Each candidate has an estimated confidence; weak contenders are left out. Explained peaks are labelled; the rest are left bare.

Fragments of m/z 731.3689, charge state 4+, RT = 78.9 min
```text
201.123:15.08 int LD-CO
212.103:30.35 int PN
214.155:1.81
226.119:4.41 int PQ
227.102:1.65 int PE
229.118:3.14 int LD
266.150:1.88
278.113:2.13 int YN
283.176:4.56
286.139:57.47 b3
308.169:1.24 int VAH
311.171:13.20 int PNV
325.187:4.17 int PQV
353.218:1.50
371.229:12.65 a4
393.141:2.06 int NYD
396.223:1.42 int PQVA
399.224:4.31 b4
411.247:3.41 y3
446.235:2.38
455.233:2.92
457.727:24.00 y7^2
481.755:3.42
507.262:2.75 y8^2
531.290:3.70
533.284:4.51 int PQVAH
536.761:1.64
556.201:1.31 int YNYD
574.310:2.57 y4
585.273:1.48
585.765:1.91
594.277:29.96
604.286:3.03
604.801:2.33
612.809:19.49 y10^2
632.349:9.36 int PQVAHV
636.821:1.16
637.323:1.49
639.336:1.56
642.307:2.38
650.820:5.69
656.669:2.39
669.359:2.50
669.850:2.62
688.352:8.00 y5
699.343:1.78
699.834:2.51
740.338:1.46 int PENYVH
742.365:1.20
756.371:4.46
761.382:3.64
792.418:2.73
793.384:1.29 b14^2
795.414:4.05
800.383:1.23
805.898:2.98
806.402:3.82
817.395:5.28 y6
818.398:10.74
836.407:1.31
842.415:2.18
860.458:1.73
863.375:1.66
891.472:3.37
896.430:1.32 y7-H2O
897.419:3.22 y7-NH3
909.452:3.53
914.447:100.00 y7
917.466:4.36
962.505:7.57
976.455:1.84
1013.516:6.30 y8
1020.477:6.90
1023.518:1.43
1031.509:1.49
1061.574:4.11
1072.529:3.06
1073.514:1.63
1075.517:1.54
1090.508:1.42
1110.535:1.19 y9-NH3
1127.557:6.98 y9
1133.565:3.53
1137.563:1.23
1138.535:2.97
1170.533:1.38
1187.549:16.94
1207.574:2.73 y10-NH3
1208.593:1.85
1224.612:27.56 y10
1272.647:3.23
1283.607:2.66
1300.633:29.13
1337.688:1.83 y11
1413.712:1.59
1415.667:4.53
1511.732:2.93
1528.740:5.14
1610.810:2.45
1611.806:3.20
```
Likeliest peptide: GLDIPQVAHVYNYDLPNVPENYVHR 0.90
PTMs: none
Chemical formula: C133H196N36O39
Backbone bonds with an ion: 11 of 24
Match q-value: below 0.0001
From protein: DEAD/DEAH box helicase domain protein (Pden_1743, A1B2U6)
Protein positions: 373-397
Protein's organism: Paracoccus denitrificans
Neutral mass: 2921.446 Da
Order not shown by the fragments: G1-D3, P5-D14, V23-R25

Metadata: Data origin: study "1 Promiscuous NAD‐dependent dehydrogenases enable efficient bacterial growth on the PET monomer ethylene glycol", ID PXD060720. The sample derives from Paracoccus denitrificans SD1. Experimental condition: material: cells. The protein sample was treated with trypsin for digestion. These are HCD spectra acquired on Orbitrap Exploris 480.